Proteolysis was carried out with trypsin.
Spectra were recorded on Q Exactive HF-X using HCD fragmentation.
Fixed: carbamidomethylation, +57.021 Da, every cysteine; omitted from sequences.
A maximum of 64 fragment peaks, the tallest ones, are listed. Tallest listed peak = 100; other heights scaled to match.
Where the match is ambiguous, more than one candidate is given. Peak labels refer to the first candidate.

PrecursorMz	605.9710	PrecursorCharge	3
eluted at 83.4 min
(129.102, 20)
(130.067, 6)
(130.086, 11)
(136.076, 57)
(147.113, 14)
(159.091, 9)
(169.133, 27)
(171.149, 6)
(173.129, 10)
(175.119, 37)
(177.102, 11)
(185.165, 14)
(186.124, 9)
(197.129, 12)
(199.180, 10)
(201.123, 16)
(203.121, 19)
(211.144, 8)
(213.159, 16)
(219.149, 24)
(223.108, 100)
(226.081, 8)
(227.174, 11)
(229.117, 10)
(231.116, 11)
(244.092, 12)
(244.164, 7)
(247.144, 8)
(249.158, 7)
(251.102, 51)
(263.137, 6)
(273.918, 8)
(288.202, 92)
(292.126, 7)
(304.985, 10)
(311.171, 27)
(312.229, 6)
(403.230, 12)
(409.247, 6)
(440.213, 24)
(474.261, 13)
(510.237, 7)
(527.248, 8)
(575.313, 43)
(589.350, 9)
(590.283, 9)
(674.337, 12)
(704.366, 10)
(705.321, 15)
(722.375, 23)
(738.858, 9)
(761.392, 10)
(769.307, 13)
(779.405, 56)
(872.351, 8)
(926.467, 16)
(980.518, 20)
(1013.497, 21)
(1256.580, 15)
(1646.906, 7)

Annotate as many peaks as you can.
175.119 [y1 +R], 288.202 [y2 +L], 403.230 [y3 +D], 474.261 [y4 +A], 575.313 [y5 +T], 722.375 [y6 +F], 779.405 [y7 +G], 926.467 [y8 +F], 1013.497 [y9 +S], 1256.580 [y11 +NE], 251.102 [b2 +SY], 704.366 [y6-H2O], 761.392 [y7-H2O], 223.108 [a2], 169.133 [internal PV-CO], 197.129 [internal PV], 201.123 [internal DL-CO], 211.144 [internal LP], 226.081 [internal NE-H2O], 229.117 [internal DL], 244.092 [internal NE], 292.126 [internal SFG], 311.171 [internal PVN], 440.213 [internal PVNE], 527.248 [internal PVNES], 136.076 [imm. Y]

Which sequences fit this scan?
SYLPVNESFGFTADLR (prob. 0.99)

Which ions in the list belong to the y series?
y1, y2, y3, y4, y5, y6, y7, y8, y9 and y11.

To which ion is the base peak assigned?
m/z 223.108 is a2: the first 2 residues (SY), charge 1+, minus CO.